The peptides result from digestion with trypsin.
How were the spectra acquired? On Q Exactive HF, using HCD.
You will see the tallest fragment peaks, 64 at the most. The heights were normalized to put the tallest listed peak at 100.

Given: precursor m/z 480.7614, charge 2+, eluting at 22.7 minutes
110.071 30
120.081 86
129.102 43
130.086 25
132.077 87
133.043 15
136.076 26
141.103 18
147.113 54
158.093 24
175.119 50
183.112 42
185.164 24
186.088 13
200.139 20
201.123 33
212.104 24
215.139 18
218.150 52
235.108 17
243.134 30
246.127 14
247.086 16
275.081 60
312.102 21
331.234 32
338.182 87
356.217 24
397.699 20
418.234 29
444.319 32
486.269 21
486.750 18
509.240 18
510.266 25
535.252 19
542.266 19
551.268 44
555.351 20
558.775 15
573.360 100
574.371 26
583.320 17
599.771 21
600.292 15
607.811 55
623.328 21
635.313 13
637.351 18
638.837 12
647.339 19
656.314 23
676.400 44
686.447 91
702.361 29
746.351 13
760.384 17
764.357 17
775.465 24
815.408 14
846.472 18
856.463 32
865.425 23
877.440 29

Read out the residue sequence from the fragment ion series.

A neutral mass of 959.508 Da follows from the precursor at m/z 480.7614 with charge 2+.

y ladder as read from the C-terminus, with water plus a proton (19.018) as the base:
y1 147.113: +128.095 = K
y2 218.150: +71.037 = A
y3 331.234: +113.084 = L/I
y4 444.319: +113.085 = L/I
y5 573.360: +129.041 = E
y6 686.447: +113.087 = L/I
y7 846.472: +160.025 = C(+57.02)
Between the last y ion and the whole peptide (MH+): 114.04 = N

Peptide matched to the spectrum: NC[Carbamidomethyl]IEIIAK, computed mass 959.511 Da. These steps cannot tell L from I.

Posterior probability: 99%
Identified fragments:
y5	573.360
y6	686.447
b2	275.081
y1	147.113
y2	218.150
y1-H2O	129.102
y2-NH3	201.123
y3	331.234
y4	444.319
y1-NH3	130.086
internal IEI	356.217
y2-H2O	200.139
y5-H2O	555.351
y7	846.472
a2	247.086
Imm-C(cam)	133.043